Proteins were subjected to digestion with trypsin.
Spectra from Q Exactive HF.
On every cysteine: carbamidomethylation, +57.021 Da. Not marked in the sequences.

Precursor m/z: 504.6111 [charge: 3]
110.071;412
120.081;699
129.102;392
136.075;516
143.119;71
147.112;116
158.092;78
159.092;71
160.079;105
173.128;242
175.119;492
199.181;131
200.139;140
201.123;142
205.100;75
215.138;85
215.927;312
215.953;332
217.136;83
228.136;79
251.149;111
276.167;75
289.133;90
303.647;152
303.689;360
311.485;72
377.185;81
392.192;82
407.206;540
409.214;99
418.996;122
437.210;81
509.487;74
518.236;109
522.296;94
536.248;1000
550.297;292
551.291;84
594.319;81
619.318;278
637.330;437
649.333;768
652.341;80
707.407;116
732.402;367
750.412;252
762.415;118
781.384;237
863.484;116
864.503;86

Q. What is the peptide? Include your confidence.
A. GELHLSILIETMR [0.99]

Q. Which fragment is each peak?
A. immonium H (110.071), y1-NH3 (158.092), internal LS-CO (173.128), y1 (175.119), internal LS (201.123), internal LH (251.149), y2-NH3 (289.133), y3 (407.206), b4 (437.210), y4-H2O (518.236), y4 (536.248), b5 (550.297), b6-H2O (619.318), b6 (637.330), y5 (649.333), b7-H2O (732.402), b7 (750.412), y6 (762.415)